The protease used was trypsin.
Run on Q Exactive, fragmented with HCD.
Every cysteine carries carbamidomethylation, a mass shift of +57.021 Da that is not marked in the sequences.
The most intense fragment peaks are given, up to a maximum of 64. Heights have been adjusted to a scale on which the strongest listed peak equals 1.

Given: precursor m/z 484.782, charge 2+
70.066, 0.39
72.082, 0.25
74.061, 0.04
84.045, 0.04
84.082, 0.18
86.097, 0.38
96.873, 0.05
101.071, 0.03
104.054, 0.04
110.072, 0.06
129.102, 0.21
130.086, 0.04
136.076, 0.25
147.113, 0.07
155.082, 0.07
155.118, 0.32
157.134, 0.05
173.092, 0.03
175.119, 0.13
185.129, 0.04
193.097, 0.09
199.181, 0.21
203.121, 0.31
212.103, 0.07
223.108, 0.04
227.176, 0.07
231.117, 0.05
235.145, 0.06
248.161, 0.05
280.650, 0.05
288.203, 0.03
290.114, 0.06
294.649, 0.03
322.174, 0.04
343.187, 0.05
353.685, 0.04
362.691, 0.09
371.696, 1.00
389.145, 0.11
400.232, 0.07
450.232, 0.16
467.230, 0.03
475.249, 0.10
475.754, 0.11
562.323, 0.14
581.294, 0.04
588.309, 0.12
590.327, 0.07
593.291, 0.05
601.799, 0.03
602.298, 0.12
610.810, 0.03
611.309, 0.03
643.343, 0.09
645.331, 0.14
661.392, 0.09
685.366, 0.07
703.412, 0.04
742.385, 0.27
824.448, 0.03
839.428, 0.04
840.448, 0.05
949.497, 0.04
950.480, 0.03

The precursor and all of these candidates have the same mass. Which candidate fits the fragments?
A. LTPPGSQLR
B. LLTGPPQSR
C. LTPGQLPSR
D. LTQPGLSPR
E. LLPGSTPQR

E, that is, LLPGSTPQR.

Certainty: 0.95
Ions assigned:
m/z 70.066: imm P
m/z 74.061: imm T
m/z 84.045: imm Q-NH3
m/z 86.097: imm L/I
m/z 101.071: imm Q
m/z 155.082: int. PG
m/z 175.119: y(1)
m/z 199.181: a(2)
m/z 227.176: b(2)
m/z 362.691: y(7)-H2O^2
m/z 371.696: y(7)^2
m/z 400.232: y(3)
m/z 588.309: y(5)
m/z 645.331: y(6)
m/z 742.385: y(7)